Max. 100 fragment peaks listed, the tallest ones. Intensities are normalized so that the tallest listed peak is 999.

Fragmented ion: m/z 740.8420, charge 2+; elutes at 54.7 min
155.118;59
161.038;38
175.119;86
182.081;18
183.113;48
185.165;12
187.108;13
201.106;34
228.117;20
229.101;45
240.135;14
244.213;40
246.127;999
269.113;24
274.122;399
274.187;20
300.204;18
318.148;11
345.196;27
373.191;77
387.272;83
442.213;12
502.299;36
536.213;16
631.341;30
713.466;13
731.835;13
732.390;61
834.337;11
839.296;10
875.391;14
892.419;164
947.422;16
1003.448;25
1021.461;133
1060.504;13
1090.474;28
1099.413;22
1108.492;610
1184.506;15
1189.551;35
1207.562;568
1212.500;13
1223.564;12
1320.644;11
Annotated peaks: 175.12 = y1+ +R, 274.19 = y2+ +V, 387.27 = y3+ +L, 502.30 = y4+ +D, 631.34 = y5+ +E, 732.39 = y6+ +T, 892.42 = y7+ +C[+57.0215], 1021.46 = y8+ +E, 1108.49 = y9+ +S, 1207.56 = y10+ +V, 1320.64 = y11+ +I, 274.12 = b2+ +C[+57.0215]I, 373.19 = b3+ +V, 875.39 = y7-NH3+, 1003.45 = y8-H2O+, 1090.47 = y9-H2O+, 1189.55 = y10-H2O+, 442.21 = b4-H2O+, 246.13 = a2+, 345.20 = a3+, 731.84 = precursor-H2O++, 187.11 = int(VS)
Sequences that fit:
- C[+57.0215]IVSEC[+57.0215]TEDLVR (near certain)
Elemental formula: C59H101N17O23S2; Precursor error: -0.2 ppm; Intensity explained: 87%; Bonds covered: 11 of 11; Source protein: Galactose/N-acetyl-D-galactosamine lectin heavy subunit 2 (hgl2, P23502); Taxon: Entamoeba histolytica

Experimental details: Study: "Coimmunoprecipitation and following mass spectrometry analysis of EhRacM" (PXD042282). Sample from Entamoeba histolytica HM-1:IMSS. The protease here was trypsin. The experiment used Orbitrap Fusion Lumos as its mass spectrometer.